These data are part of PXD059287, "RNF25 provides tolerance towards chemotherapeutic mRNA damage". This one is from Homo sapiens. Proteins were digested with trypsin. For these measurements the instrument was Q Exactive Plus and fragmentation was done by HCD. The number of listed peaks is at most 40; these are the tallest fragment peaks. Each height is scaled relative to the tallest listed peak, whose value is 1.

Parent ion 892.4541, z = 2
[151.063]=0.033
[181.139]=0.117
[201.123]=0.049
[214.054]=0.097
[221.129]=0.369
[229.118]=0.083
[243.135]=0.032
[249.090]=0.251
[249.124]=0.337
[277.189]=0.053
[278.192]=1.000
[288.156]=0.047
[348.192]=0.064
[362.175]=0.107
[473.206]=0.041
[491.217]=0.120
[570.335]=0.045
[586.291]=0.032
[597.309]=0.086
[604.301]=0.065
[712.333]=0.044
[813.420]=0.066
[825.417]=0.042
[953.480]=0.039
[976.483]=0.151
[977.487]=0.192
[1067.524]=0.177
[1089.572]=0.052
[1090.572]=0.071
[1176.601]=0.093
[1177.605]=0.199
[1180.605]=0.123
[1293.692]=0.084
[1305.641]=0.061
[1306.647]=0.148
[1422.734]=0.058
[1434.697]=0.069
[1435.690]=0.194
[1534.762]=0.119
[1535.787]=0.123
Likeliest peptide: TM[Oxidation]LELINQLDGFDPR[Label:13C(6)] - 99%
Monoisotopic mass: 1782.8918 Da; Bonds covered: 11 of 14; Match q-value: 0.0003; Precursor neutral mass: 1782.894 Da; Order taken from the database: T1-M2, G11-D13
Ions assigned:
181.139: y1
201.123: int. LD-CO
229.118: int. LD
243.135: int. LE
249.090: b2
278.192: y2
362.175: b3
473.206: b4-H2O
491.217: b4
586.291: b5-H2O
597.309: y5
604.301: b5
712.333: y6
813.420: b7-H2O
825.417: y7
953.480: y8
1067.524: y9
1180.605: y10
1293.692: y11
1422.734: y12